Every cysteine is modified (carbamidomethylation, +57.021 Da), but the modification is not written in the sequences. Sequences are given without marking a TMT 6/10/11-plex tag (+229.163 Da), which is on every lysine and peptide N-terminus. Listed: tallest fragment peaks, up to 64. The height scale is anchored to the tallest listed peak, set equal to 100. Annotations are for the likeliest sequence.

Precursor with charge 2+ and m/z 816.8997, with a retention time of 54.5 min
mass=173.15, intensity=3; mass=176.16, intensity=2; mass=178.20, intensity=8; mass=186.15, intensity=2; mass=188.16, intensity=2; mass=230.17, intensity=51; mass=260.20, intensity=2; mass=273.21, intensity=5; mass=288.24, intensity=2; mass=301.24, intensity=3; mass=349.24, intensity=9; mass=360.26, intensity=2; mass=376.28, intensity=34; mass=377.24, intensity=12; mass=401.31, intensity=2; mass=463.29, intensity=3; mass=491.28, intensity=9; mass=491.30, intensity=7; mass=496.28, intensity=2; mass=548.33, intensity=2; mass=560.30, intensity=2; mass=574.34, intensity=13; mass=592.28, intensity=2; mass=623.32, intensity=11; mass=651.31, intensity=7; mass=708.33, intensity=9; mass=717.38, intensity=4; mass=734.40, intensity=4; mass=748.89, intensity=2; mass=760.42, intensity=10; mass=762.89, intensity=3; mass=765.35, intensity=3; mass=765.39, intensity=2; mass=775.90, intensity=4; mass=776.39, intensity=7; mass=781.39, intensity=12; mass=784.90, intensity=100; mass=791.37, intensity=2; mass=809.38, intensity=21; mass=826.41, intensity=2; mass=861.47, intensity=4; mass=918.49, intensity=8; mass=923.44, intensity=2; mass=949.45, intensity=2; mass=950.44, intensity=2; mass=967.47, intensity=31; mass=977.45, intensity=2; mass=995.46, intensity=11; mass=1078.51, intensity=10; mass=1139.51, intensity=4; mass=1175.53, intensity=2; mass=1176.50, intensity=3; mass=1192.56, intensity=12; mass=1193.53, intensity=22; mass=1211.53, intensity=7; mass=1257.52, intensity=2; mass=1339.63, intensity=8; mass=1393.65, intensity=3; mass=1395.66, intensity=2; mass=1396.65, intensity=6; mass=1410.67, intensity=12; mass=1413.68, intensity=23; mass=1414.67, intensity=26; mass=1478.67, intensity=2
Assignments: 376.28 y1 | 491.30 y2 | 377.24 b1 | 491.28 b2 | 651.31 b3 | 708.33 b4 | 809.38 b5 | 995.46 b6 | 1257.52 b8 | 574.34 y3-CH4SO | 760.42 y4-CH4SO | 861.47 y5-CH4SO | 918.49 y6-CH4SO | 1192.56 y8-CH4SO | 791.37 b5-H2O | 977.45 b6-H2O | 1193.53 b8-CH4SO | 349.24 a1 | 463.29 a2 | 623.32 a3 | 781.39 a5 | 967.47 a6 | 784.90 p-CH4SO++ | 230.17 whole tag
Candidates, best first: {"FNCGTWM(+15.99)DK": "99%"}
Modifications: oxidation on M7; Elemental formula: C66[13C]8H111N15[15N]2O20S2; Theoretical neutral mass: 1631.7842 Da; Explained intensity: 69%; Cleavages seen: 8 of 8; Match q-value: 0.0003; Observed mass: 1631.785 Da

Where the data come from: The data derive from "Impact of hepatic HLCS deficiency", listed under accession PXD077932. organism=Mus musculus. Recorded for this sample: run type: fraction series; material: liver; genotype: Hlcs floxed; time: 24 h fasted; tmt mix: eGFP-injected control and iCre-injected Hlcs liver knockout; fraction: 8. Proteolysis: trypsin. Instrument: Orbitrap Fusion Lumos; fragmentation: HCD.